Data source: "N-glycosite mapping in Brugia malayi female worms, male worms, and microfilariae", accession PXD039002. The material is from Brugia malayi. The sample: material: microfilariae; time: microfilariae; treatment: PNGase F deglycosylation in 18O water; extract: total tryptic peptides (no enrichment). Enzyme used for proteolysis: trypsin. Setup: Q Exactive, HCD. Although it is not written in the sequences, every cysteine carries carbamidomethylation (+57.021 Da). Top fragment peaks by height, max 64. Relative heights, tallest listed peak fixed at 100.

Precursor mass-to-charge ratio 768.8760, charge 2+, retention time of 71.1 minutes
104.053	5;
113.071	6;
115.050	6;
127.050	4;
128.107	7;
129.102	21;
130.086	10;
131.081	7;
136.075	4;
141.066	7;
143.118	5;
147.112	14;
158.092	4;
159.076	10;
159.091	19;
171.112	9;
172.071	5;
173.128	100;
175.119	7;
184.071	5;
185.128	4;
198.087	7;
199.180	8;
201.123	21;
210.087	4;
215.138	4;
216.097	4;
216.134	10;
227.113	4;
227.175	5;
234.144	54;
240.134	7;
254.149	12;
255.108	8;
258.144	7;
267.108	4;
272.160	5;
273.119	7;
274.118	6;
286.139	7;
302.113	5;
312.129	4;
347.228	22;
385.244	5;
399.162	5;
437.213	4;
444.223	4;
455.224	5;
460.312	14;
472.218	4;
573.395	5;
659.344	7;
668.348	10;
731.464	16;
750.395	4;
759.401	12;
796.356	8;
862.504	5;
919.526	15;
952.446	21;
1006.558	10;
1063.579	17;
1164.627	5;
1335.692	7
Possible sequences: {"VADWIGVTQYNDR": "firm, 99%"}
Chemical formula: C68H101N19O22
Calculated monoisotopic mass: 1535.7369 Da
Error: +0.4 ppm
Backbone bonds with an ion: 6 of 12
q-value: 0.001
Observed mass: 1535.737 Da
Fragment ions: imm. Y = 136.075, a2 = 143.118, y1-NH3 = 158.092, imm. W = 159.091, b2 = 171.112, y1 = 175.119, a3 = 258.144, y2-NH3 = 273.119, b3 = 286.139, a4 = 444.223, b4 = 472.218, y6 = 796.356, y8 = 952.446